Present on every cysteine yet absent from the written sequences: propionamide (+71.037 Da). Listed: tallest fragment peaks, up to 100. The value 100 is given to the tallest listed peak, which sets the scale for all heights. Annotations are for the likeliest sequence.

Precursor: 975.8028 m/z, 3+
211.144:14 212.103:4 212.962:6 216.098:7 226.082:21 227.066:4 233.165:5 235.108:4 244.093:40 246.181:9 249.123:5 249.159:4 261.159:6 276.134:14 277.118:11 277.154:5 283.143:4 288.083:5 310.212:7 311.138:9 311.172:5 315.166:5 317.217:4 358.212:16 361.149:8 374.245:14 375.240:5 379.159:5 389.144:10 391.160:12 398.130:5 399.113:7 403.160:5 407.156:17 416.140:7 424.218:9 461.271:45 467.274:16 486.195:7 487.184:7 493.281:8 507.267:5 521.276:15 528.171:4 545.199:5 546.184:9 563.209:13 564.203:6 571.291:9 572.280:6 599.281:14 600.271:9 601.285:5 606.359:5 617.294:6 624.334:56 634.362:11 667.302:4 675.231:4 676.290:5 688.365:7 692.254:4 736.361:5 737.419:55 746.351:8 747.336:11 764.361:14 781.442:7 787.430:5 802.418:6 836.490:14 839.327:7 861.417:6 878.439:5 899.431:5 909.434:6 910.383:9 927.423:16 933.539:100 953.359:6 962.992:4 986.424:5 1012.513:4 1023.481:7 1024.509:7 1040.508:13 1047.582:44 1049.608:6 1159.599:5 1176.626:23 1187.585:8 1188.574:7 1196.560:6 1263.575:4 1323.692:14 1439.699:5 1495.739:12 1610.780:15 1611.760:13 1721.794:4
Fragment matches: 933.539: y9 | 624.334: y6 | 737.419: y7 | 461.271: y5 | 1047.582: y10 | 244.093: b2 | 1176.626: y11 | 226.082: b2-H2O | 407.156: b3 | 467.274: y9²⁺ | 358.212: internal PIF | 927.423: b7 | 1610.780: y15 | 521.276: internal YPIF | 764.361: b6 | 276.134: internal FQ | 211.144: internal PI | 1323.692: y12 | 599.281: b5-H2O | 836.490: y8 | 1040.508: b8 | 391.160: internal FQD | 1495.739: y14 | 747.336: b6-NH3 | 634.362: internal PIFYL | 277.118: internal FE | 389.144: b3-H2O | 571.291: internal FYLF | 311.138: internal FY | 246.181: y2 | 600.271: b5-NH3 | 746.351: b6-H2O | 1187.585: b9 | 216.098: a2 | 487.184: b4-NH3 | 486.195: b4-H2O | 1023.481: b8-NH3 | 416.140: internal QDGD | 310.212: internal PVL | 261.159: internal IF | 617.294: b5 | 288.083: internal DGD | 736.361: a6 | 311.172: internal NPV | 1159.599: y11-NH3 | 233.165: internal IF-CO | 899.431: a7 | 277.154: internal YL | 379.159: a3 | 249.123: internal FE-CO | 315.166: internal SGAV | 283.143: internal FY-CO | 317.217: y3 | 1721.794: y16-NH3 | 227.066: b2-NH3 | 249.159: internal YL-CO | 1012.513: a8 | 212.103: internal NP
Ranking: {"ENYPIFYLFQDGDFENPVLYSGAVK": "near certain, 99%"}
Modified residues: none
Explained intensity: 76%
Precursor neutral mass: 2924.387 Da

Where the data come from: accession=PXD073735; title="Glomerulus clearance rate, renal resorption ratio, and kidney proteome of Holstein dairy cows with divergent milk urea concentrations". The biological source of the sample is Bos taurus. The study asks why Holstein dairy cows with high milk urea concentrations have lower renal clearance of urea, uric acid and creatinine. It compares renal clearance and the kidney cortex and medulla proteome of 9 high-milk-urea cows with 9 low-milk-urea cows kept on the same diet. Experimental condition: strain: German Holstein; material: kidney cortex and medulla; medium: total mixed ration, 15% crude protein. Digested with trypsin. Tandem mass spectra were obtained on Q Exactive HF.